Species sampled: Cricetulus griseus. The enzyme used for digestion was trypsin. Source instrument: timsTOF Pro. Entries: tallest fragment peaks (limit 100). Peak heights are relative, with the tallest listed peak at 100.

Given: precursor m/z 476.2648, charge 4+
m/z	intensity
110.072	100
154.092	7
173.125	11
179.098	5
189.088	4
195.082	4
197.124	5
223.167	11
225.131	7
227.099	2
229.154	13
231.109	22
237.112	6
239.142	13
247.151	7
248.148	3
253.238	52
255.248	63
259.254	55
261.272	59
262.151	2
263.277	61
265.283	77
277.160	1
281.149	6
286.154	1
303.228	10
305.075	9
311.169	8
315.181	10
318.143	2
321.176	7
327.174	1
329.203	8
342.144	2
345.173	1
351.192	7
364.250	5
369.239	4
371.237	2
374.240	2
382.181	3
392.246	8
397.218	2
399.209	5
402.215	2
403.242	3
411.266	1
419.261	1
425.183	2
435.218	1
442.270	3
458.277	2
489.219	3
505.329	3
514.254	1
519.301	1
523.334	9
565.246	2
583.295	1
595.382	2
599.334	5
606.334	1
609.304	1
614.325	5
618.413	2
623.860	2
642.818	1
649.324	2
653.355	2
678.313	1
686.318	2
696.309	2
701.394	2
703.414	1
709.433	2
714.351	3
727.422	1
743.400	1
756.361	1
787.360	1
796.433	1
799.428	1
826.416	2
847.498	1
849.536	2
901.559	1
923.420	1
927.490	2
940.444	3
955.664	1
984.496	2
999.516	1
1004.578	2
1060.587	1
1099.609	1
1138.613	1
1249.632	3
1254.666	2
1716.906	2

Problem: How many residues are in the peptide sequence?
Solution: Residues: 14.

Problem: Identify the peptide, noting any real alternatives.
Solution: (+304.21)-SLLTSRPEDTVHSR
Confidence: 0.99

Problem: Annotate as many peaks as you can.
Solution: imm(H) = 110.07 | b1 = 392.25 | a1 = 364.25 | y3 = 399.21 | y6 = 714.35 | y3-NH3 = 382.18 | y8 = 940.44 | b2 = 505.33 | y2 = 262.15 | b3 = 618.41 | y11^2 = 642.82 | y8-NH3 = 923.42

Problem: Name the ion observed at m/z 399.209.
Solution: Peak m/z 399.209 -> y3: the last 3 residues (HSR), charge 1+.

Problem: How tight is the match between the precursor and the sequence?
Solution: m/z calculated: 476.2646. Resulting error: +0.5 ppm.

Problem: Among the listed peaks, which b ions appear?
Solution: b1, b2 and b3.